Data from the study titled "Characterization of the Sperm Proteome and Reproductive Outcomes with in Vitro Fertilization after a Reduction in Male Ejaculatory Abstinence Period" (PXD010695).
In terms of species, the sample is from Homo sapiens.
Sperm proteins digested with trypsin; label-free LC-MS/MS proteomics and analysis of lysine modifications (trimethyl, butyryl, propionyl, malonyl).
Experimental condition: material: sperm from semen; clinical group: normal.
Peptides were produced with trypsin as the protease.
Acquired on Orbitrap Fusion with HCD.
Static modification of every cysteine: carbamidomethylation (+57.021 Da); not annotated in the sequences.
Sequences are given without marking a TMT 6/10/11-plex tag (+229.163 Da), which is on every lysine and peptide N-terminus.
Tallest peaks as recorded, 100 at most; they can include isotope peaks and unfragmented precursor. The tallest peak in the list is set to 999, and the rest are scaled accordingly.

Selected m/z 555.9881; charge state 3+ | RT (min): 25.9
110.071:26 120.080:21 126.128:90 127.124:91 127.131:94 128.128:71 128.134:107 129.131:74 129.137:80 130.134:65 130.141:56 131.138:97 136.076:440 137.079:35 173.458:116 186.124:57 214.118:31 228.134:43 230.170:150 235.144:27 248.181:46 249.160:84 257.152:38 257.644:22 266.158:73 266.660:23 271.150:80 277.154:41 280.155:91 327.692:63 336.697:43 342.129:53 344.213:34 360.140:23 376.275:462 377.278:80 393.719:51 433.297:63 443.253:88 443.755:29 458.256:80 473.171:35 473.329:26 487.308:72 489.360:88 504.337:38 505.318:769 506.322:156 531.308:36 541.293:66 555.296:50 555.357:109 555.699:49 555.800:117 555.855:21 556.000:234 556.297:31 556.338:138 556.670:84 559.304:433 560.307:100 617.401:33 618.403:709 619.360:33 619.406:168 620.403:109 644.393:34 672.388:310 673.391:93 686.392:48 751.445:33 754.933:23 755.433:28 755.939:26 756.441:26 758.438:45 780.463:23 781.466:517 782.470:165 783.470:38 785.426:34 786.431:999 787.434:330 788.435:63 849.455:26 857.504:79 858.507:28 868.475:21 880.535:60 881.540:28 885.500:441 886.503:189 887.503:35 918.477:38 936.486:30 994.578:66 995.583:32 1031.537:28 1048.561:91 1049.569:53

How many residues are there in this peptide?
Length: 10 residues.

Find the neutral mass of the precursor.
Subtract 1.00728 from the m/z and multiply the result by 3: 1664.942 Da.

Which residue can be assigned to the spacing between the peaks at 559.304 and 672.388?
The residue matching the gap of 113.084 is leucine or isoleucine (L/I), residue mass 113.084.

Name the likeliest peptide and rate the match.
NNTLNVYLEK, probability 99%

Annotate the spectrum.
- reporter, 126.13
- reporter, 127.12
- reporter, 127.13
- reporter, 128.13
- reporter, 128.13
- reporter, 129.13
- reporter, 129.14
- reporter, 130.13
- reporter, 130.14
- reporter, 131.14
- Imm-Y, 136.08
- Imm-Y isotope, 137.08
- int(NV-CO), 186.12
- int(NV), 214.12
- int(LN), 228.13
- whole tag, 230.17
- int(YL-CO), 249.16
- int(YL), 277.15
- b1, 344.21
- y1, 376.28
- y1 isotope, 377.28
- b2, 458.26
- y2-H2O, 487.31
- y2, 505.32
- y2 isotope, 506.32
- a3, 531.31
- b3-H2O, 541.29
- b3, 559.30
- b3 isotope, 560.31
- y3, 618.40
- y3 isotope, 619.41
- a4, 644.39
- b4, 672.39
- b4 isotope, 673.39
- a5, 758.44
- y4, 781.47
- y4 isotope, 782.47
- y4 2nd isotope, 783.47
- b5, 786.43
- b5 isotope, 787.43
- b5 2nd isotope, 788.44
- a6, 857.50
- a6 isotope, 858.51
- b6-NH3, 868.48
- y5, 880.54
- y5 isotope, 881.54
- b6, 885.50
- b6 isotope, 886.50
- b6 2nd isotope, 887.50
- y6, 994.58
- y6 isotope, 995.58
- b7-NH3, 1031.54
- b7, 1048.56
- b7 isotope, 1049.57